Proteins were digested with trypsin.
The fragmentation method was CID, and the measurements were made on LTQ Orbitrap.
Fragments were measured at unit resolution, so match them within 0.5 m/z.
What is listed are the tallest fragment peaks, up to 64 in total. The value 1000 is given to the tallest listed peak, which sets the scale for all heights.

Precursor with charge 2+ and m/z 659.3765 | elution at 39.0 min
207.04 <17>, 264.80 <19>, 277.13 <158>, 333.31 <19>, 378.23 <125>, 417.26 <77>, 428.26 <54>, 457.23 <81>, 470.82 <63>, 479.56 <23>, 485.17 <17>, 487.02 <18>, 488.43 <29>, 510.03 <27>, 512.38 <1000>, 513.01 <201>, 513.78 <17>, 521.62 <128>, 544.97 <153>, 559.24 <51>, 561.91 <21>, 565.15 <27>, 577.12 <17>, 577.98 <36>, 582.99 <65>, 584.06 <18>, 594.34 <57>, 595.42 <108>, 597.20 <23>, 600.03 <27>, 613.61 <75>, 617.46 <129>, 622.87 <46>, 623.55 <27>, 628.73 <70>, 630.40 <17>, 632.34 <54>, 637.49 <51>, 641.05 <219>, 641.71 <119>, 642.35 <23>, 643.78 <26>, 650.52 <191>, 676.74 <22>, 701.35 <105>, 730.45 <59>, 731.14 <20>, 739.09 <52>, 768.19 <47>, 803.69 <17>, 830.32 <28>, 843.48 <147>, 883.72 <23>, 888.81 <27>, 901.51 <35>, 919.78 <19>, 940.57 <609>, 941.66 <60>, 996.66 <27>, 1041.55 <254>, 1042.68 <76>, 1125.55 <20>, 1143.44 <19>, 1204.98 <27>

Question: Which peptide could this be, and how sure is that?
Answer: IYTPLLEAIER (prob. 99%)

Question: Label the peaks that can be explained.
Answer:
277.13 b(2)
378.23 b(3)
417.26 y(3)
457.23 b(4)-H2O
470.82 y(8)^2
488.43 y(4)
512.38 y(9)-H2O^2
521.62 y(9)^2
617.46 y(5)
650.52 precursor-H2O^2
701.35 b(6)
730.45 y(6)
843.48 y(7)
901.51 b(8)
940.57 y(8)
941.66 y(8) 13C
996.66 b(9)-H2O
1041.55 y(9)
1042.68 y(9) 13C
1125.55 b(10)-H2O

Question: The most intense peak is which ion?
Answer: For m/z 512.38, the assignment is y(9)-H2O^2: the last 9 residues (TPLLEAIER), charge 2+ after loss of water.

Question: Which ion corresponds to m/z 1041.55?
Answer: m/z 1041.55 represents y(9), namely the last 9 residues (TPLLEAIER), charge 1+.

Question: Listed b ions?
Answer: b2, b3, b6 and b8.